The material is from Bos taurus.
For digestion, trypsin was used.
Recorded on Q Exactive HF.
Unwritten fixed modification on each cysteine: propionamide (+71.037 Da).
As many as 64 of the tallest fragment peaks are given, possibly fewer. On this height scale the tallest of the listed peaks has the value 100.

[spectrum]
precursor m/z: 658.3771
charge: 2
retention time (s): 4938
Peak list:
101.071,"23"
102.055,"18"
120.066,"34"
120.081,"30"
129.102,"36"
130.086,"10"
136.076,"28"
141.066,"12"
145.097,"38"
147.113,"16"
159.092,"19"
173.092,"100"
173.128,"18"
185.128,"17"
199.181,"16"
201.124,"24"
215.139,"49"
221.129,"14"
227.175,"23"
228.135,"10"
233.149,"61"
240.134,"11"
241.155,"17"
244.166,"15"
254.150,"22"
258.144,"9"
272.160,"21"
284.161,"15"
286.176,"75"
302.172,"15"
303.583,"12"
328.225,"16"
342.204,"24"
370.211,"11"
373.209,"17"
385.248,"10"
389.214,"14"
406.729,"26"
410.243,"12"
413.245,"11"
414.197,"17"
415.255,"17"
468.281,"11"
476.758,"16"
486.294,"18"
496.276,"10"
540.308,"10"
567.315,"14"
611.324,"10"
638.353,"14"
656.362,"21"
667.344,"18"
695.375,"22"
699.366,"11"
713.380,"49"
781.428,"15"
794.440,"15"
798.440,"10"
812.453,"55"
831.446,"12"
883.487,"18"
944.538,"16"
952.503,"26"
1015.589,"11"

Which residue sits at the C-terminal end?
That is threonine (T).

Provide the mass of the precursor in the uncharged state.
A neutral mass of 1314.740 Da follows from (m/z − 1.00728) × 2.

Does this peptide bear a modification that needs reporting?
Modifications to report: none.

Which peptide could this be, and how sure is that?
#1 TALLDAAGVASLLT (confidence 0.99)

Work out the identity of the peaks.
120.066 y1 +T | 233.149 y2 +L | 173.092 b2 +TA | 286.176 b3 +L | 656.362 b7 | 713.380 b8 +G | 812.453 b9 +V | 883.487 b10 +A | 102.055 y1-H2O | 215.139 y2-H2O | 328.225 y3-H2O | 415.255 y4-H2O | 486.294 y5-H2O | 496.276 b5-H2O | 567.315 b6-H2O | 638.353 b7-H2O | 695.375 b8-H2O | 794.440 b9-H2O | 952.503 b11-H2O | 145.097 a2 | 173.128 int(SL-CO) | 185.128 int(AL) | 199.181 int(LL-CO) | 201.124 int(SL) | 227.175 int(LL) | 228.135 int(AGV) | 240.134 int(VAS-H2O) | 254.150 int(ASL-H2O) | 258.144 int(VAS) | 272.160 int(ASL) | 342.204 int(LLD) | 385.248 int(ASLL)

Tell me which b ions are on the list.
b2, b3, b7, b8, b9 and b10.

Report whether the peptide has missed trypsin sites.
Count: 0.